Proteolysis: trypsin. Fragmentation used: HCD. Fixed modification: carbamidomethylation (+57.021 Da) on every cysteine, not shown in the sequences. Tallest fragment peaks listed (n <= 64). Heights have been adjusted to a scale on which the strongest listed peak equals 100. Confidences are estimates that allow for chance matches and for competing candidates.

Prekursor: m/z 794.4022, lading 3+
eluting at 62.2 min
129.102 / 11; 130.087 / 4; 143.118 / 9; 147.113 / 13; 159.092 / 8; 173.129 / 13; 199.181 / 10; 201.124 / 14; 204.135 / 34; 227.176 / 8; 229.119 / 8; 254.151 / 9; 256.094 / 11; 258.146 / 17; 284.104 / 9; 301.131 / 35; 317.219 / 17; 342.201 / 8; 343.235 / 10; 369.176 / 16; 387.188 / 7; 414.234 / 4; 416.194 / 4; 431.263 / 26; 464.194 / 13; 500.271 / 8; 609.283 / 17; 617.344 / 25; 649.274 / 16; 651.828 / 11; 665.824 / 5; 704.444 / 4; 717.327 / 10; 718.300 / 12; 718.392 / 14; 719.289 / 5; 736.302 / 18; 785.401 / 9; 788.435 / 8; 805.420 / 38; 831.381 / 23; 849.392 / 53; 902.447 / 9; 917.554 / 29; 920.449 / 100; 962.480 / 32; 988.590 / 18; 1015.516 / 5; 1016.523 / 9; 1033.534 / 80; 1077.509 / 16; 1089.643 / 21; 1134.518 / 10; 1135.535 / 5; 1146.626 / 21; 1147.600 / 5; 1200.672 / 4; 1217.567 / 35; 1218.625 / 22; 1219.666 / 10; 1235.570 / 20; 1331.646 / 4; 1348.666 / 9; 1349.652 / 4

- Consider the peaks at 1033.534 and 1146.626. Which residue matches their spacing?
  Here the gap is 113.092, a match for leucine or isoleucine (L/I) with its residue mass of 113.084.

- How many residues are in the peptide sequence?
  The peptide is 21 residues long.

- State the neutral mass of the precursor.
  Multiplying (m/z − 1.00728) by 3 gives a neutral mass of 2380.185 Da.

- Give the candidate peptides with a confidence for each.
  YHYNASLLDGTLLDSTWNLGK
Est. probability: 0.99

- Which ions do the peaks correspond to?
  y1 147.113, y2 204.135, y3 317.219, y4 431.263, y5 617.344, y6 718.392, y7 805.420, y8 920.449, y9 1033.534, y10 1146.626, b2 301.131, b3 464.194, b5 649.274, b6 736.302, b7 849.392, b8 962.480, b9 1077.509, b10 1134.518, b11 1235.570, b12 1348.666, y1-H2O 129.102, y1-NH3 130.087, y4-NH3 414.234, y8-H2O 902.447, y9-H2O 1015.516, b6-H2O 718.300, b6-NH3 719.289, b7-H2O 831.381, b7-H2O²⁺ 416.194, b11-H2O 1217.567, b11-H2O²⁺ 609.283, b12-NH3 1331.646, b12-H2O²⁺ 665.824, SL-CO internal 173.129, LL-CO internal 199.181, SL internal 201.124, LL internal 227.176, LD internal 229.119, LLD internal 342.201, LDGT internal 387.188, immonium W 159.092

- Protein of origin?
  Peptidyl-prolyl cis-trans isomerase FKBP9 (FKBP9, O95302), residues 394 to 414.

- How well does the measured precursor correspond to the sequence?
  Computed m/z 794.3973, giving +6.2 ppm error.

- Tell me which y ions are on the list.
  y1, y2, y3, y4, y5, y6, y7, y8, y9 and y10.